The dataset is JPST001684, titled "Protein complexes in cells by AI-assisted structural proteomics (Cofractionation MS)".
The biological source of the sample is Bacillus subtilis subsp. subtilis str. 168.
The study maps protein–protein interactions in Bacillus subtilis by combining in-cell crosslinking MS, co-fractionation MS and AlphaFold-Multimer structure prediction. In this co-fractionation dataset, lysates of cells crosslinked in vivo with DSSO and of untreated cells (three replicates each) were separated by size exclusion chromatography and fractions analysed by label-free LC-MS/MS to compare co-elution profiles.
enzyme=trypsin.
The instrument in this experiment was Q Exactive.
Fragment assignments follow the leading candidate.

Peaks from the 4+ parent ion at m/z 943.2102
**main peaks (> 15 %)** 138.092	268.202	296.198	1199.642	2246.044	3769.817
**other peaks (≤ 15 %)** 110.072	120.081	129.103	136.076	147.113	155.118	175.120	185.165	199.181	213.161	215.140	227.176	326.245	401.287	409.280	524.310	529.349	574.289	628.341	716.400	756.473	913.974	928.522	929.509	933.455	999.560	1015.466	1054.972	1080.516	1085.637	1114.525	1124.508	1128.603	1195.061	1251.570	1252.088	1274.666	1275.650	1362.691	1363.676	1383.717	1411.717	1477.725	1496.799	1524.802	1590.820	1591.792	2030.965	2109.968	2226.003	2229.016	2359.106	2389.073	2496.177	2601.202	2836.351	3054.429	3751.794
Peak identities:
147.11 → y1+
716.40 → y7+
1015.47 → y18++
2246.04 → y20+
2359.11 → y21+
2496.18 → y22+
933.46 → b8+
1274.67 → b11+
1411.72 → b12+
1524.80 → b13+
3054.43 → b26+
129.10 → y1-H2O+
2229.02 → y20-NH3+
1114.53 → y20-H2O++
1128.60 → b10-NH3+
1383.72 → a12+
1496.80 → a13+
3769.82 → precursor+
110.07 → immonium H
120.08 → immonium F
Candidate peptides:
  FNRPGFVDVLEHLSETFANDREHVEDIAENAAK, probability 0.60
  something else, probability 0.40
Neutral mass: 3768.812 Da